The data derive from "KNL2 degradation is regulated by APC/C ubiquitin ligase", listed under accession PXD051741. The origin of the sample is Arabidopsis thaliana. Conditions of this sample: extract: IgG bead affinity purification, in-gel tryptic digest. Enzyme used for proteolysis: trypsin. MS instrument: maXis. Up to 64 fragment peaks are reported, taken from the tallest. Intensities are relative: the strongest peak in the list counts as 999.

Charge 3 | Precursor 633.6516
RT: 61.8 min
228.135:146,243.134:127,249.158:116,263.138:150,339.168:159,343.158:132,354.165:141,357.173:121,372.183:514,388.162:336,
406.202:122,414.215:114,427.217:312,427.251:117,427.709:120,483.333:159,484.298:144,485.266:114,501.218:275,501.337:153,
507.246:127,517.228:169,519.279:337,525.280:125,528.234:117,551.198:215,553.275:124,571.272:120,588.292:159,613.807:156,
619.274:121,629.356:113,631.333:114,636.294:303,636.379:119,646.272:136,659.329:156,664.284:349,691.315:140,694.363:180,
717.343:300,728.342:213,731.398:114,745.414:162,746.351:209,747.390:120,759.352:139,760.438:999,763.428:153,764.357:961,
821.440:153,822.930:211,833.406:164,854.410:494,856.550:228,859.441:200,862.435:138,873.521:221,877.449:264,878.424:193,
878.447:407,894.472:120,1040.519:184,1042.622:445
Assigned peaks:
* 357.173 = b4-H2O+
* 519.279 = y5+
* 728.342 = b7-H2O+
* 746.351 = b7+
* 764.357 = y7+
* 859.441 = b8+
* 877.449 = y8+
* 1040.519 = y9+
Possible identities:
1. SLSSLEELYLMNDGISK - very likely
Elemental formula: C82H135N19O30S
Mass error: -0.7 ppm
Share of listed intensity explained: 18%
Bonds covered: 5 of 16
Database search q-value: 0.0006
Observed mass: 1897.933 Da